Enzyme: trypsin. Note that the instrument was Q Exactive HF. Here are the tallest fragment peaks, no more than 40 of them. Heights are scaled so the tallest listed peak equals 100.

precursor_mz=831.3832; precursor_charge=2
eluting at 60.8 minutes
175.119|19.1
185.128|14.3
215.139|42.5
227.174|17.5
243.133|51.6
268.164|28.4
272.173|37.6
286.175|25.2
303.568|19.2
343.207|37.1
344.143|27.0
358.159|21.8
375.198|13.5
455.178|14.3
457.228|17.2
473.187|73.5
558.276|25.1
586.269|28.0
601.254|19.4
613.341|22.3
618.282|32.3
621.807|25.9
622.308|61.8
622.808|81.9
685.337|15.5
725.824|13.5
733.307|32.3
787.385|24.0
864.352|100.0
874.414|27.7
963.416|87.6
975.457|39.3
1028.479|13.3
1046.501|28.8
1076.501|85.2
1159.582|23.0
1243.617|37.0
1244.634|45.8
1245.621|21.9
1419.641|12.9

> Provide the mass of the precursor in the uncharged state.
It comes to 1660.752 Da, via (m/z − 1.00728) × 2.

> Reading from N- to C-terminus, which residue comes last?
The residue is lysine (K).

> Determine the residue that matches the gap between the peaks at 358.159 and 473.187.
The separation is 115.028, consistent with aspartate (D) at residue mass 115.027.

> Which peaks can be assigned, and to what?
  375.198 y3
  618.282 y5
  733.307 y6
  864.352 y7
  963.416 y8
  1076.501 y9
  1419.641 y12
  243.133 b2
  358.159 b3
  473.187 b4
  586.269 b5
  601.254 y5-NH3
  455.178 b4-H2O
  215.139 a2
  558.276 a5
  227.174 int(IL)
  344.143 int(DDI)
  457.228 int(DDIL)

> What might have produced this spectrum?
LEDDILVMDDQNNK
Conf.: highly likely

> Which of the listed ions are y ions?
y3, y5, y6, y7, y8, y9 and y12.